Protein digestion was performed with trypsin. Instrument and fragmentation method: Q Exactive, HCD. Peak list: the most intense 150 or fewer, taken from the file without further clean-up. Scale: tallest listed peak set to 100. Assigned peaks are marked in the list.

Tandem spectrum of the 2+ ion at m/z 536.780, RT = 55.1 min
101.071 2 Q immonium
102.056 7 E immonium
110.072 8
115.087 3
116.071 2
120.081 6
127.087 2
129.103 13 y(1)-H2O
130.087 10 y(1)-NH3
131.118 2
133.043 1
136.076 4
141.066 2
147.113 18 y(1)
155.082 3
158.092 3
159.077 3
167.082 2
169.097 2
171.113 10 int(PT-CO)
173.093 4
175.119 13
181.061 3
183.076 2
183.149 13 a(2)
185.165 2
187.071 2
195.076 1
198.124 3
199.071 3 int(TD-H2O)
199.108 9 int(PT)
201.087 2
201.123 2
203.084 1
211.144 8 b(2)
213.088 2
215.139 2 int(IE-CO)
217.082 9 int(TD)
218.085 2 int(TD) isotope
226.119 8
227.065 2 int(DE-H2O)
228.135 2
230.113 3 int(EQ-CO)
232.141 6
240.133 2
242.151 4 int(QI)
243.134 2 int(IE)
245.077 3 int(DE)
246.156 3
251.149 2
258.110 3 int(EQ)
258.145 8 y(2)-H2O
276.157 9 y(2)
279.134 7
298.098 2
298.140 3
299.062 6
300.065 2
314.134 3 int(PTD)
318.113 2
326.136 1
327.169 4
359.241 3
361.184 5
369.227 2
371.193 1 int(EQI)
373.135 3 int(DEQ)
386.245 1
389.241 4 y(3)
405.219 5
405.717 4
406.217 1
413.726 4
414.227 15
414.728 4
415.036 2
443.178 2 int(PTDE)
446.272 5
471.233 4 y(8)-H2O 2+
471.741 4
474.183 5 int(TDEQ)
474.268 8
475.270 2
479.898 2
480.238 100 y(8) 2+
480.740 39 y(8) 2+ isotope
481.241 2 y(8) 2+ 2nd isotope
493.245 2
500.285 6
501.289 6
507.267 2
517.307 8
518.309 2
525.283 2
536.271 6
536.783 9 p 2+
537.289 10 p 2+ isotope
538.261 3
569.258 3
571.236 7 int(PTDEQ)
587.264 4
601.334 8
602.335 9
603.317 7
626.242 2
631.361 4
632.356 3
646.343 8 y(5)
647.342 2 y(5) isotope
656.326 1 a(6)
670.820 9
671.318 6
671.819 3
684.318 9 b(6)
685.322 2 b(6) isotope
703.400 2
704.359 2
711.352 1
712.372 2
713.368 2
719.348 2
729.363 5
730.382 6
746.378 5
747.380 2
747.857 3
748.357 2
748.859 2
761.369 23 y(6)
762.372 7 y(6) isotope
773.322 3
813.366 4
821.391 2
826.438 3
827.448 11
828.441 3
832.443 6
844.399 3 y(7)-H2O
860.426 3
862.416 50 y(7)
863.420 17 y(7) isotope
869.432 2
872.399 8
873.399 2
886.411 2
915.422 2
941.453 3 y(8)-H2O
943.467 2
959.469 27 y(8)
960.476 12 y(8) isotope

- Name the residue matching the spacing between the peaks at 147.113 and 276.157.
  The gap is 129.044, which matches glutamate (E), residue mass 129.043.

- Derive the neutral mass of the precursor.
  1071.545 Da, calculated as (m/z − 1.00728) × 2.

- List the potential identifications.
  LPTDEQIEK
Match probability: 99%

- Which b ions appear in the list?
  b2 and b6.

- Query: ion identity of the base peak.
  What appears at m/z 480.238 is y(8) 2+, namely the last 8 residues (PTDEQIEK), charge 2+.

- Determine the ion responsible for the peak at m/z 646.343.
  The signal at m/z 646.343 corresponds to y(5), namely the last 5 residues (EQIEK), charge 1+.

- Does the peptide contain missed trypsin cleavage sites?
  The peptide contains none.